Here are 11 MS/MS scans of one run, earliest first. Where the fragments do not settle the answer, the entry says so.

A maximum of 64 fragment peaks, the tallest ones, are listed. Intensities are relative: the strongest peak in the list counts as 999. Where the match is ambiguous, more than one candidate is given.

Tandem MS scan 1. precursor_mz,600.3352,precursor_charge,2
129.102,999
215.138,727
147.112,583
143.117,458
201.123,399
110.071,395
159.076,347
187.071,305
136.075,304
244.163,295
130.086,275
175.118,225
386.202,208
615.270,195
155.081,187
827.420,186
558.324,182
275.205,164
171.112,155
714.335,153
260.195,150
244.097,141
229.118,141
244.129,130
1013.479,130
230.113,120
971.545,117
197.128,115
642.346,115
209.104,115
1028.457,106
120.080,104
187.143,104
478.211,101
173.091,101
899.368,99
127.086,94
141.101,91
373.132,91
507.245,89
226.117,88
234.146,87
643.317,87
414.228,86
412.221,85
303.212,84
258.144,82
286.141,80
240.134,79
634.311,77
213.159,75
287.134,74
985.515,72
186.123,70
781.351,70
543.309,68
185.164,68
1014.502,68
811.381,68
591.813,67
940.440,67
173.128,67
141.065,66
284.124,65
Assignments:
ion	m/z
y1	147.112
y2	275.205
y5	558.324
y9	971.545
b2	229.118
b3	286.141
b6	642.346
y1-H2O	129.102
y1-NH3	130.086
a2	201.123
a3	258.144
prec-NH3²⁺	591.813
int PAD	284.124
int PADK	412.221
Proposed peptide: DLGDKLPADKK (prob. 0.75)

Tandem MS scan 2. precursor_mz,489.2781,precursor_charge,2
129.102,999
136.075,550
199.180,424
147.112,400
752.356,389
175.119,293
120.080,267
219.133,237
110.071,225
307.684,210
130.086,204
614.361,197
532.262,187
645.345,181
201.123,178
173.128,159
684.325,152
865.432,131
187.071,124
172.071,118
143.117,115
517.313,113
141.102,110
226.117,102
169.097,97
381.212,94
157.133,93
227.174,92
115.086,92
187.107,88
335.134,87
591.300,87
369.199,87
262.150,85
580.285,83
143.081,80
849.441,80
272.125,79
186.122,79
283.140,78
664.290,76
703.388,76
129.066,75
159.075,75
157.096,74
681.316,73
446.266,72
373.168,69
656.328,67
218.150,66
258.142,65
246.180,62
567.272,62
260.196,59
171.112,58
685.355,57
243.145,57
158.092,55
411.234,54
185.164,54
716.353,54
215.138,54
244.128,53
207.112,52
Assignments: none made
Proposed peptide: no peptide assigned

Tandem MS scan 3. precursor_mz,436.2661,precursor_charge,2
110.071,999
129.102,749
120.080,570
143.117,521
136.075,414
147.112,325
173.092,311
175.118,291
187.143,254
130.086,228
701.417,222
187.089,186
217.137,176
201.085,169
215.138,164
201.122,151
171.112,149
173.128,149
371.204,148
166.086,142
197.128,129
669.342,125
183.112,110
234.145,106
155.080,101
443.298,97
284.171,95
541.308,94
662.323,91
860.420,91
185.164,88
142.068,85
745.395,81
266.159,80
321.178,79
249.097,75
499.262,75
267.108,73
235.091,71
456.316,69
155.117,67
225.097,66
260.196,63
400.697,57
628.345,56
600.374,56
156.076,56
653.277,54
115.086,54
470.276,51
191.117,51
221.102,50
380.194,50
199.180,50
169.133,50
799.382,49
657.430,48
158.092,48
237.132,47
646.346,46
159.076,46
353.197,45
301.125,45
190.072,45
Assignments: none made
Proposed peptide: unassigned

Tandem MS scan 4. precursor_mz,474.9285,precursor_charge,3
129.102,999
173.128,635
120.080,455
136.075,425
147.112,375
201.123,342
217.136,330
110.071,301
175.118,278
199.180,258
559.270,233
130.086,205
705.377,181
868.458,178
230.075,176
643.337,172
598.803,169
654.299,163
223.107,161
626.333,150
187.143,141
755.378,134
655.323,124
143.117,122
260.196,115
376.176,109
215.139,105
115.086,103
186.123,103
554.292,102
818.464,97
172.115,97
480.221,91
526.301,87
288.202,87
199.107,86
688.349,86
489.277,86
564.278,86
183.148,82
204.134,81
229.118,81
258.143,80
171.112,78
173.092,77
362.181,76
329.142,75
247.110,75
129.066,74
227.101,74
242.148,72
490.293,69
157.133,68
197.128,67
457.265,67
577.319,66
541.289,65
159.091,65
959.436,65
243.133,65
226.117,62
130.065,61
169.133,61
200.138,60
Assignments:
ion	m/z
y1	175.118
y4	489.277
y5	626.333
y6	755.378
y7	868.458
y9²⁺	541.289
y10²⁺	598.803
a2	199.180
immonium H	110.071
Proposed peptide: IIDNVLEHGKER (prob. 0.98)

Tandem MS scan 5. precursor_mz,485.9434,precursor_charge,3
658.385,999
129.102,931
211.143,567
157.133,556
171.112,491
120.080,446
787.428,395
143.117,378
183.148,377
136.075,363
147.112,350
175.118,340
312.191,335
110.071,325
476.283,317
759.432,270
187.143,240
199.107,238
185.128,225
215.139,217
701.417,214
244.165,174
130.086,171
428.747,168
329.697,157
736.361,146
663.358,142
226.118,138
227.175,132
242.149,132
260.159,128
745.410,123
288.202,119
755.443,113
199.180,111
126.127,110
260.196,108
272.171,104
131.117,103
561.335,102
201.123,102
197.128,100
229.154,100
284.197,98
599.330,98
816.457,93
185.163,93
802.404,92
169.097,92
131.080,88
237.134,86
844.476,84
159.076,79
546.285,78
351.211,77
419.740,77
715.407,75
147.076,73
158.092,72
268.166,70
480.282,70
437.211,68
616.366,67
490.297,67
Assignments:
ion	m/z
y1	147.112
y2	260.196
y6	658.385
y6²⁺	329.697
b2	171.112
y1-H2O	129.102
y1-NH3	130.086
a2	143.117
Proposed peptide: VAQTLADVQGNVIK (prob. 0.35); else EKLQKNGADILAR (prob. 0.05)

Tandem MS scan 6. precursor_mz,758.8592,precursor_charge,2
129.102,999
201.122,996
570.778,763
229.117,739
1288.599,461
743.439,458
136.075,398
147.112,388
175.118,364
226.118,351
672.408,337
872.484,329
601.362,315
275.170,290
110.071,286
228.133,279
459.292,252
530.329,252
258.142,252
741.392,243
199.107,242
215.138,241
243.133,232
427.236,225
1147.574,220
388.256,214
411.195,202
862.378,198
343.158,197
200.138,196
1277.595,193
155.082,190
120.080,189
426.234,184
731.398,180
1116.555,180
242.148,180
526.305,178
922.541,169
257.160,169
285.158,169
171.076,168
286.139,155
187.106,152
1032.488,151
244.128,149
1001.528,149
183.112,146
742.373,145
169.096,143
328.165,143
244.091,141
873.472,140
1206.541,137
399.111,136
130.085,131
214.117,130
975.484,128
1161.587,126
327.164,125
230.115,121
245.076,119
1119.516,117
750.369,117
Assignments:
ion	m/z
y1	147.112
y2	275.170
y3	388.256
y4	459.292
y5	530.329
y6	601.362
y7	672.408
y8	743.439
y9	872.484
y10	1001.528
y11	1116.555
y13	1288.599
b2	229.117
b3	286.139
y1-H2O	129.102
y1-NH3	130.085
y2-H2O	257.160
a2	201.122
a3	258.142
int AAA	214.117
int EAAA	343.158
Proposed peptide: VEGDDEEAAAAAIQK (prob. 0.99)

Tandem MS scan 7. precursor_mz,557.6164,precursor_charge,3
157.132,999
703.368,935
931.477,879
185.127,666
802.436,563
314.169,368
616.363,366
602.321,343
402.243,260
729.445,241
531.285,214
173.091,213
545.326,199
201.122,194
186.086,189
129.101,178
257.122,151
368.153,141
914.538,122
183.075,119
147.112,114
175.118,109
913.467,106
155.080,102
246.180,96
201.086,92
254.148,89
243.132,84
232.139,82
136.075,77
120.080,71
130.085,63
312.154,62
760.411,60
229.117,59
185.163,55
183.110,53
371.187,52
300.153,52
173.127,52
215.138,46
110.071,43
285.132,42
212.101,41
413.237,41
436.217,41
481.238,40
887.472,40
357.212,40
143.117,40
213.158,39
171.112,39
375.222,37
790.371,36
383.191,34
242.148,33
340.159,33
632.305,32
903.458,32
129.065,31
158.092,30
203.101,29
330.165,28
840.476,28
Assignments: none made
Proposed peptide: no reliable match

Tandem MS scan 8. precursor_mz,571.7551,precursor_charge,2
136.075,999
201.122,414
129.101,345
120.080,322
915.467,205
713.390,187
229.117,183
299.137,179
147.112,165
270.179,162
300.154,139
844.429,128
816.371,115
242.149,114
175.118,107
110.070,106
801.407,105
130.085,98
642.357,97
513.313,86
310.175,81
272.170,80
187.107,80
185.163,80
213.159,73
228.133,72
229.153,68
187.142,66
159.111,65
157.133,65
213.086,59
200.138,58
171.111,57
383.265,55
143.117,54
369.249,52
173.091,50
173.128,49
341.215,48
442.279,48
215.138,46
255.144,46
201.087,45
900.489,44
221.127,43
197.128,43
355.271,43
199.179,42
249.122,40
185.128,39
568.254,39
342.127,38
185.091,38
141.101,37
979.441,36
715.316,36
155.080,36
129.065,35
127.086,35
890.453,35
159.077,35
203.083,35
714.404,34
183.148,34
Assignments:
ion	m/z
y1	147.112
y2	310.175
y4	568.254
y5	715.316
y6	816.371
y7	979.441
y1-H2O	129.101
y1-NH3	130.085
a2	299.137
immonium F	120.080
immonium Y	136.075
Proposed peptide: YYTFEEYK (prob. 0.90)
Likely interfering peptide: DIAMAEAGIPR, 2+, precursor 572.30. Ions: y1 175.118, b2 229.117, y2 272.170, b3 300.154, y5 513.313, y7 713.390, y8 844.429, y9 915.467

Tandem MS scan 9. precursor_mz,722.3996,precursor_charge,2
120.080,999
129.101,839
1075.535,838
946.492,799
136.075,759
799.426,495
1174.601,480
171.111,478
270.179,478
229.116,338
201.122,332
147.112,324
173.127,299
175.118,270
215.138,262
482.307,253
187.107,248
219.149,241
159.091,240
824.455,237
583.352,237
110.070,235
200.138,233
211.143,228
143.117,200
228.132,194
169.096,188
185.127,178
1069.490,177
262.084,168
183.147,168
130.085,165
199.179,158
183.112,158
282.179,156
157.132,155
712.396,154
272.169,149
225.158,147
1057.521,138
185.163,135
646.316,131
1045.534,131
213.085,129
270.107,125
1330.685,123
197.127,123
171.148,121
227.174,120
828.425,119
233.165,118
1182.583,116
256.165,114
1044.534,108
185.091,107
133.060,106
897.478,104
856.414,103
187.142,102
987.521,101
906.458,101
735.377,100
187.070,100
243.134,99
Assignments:
ion	m/z
y1	175.118
y2	272.169
y4	482.307
y5	583.352
y6	712.396
y7	799.426
y8	946.492
y9	1075.535
y10	1174.601
y12	1330.685
b2	171.111
b3	270.179
y9-H2O	1057.521
a2	143.117
int GVV	256.165
immonium F	120.080
Proposed peptide: IGVVEFSETPLPR (prob. 0.99)

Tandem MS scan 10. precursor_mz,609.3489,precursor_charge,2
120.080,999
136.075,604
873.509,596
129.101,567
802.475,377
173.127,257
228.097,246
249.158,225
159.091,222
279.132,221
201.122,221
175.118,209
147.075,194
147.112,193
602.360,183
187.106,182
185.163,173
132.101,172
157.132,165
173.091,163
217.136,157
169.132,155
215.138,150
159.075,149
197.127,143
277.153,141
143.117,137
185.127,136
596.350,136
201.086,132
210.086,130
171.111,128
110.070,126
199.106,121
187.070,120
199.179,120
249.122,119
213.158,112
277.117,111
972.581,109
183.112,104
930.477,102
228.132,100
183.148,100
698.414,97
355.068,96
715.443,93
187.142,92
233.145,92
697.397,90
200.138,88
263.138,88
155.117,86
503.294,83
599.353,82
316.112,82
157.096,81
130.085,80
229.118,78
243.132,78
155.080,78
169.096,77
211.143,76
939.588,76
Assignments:
ion	m/z
y1	175.118
y4	503.294
y5	602.360
y6	715.443
y7	802.475
y8	873.509
y9	972.581
b10	930.477
y6-NH3	698.414
b3-H2O	228.097
Proposed peptide: GSTVASIVNTLR (prob. 0.65); else GSTVASLVNTLR (prob. 0.35)

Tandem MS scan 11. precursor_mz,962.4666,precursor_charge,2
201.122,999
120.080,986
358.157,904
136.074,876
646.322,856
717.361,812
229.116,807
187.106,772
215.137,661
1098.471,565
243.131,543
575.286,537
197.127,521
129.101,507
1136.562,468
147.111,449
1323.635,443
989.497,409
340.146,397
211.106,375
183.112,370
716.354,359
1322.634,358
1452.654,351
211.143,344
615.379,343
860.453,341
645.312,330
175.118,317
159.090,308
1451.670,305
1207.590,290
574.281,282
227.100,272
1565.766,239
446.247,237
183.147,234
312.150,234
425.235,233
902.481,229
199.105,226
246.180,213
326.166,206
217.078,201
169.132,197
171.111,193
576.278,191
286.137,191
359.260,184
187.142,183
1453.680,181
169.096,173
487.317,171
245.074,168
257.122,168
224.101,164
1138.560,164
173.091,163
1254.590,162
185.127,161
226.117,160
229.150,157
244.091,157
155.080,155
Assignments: none made
Proposed peptide: no peptide assigned

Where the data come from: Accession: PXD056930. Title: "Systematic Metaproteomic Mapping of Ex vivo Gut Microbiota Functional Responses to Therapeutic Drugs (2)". The sample: organism: human gut metagenome; material: feces (ex vivo cultured gut microbiota). Digest: trypsin. MS/MS on Orbitrap Exploris 480, fragmentation by HCD.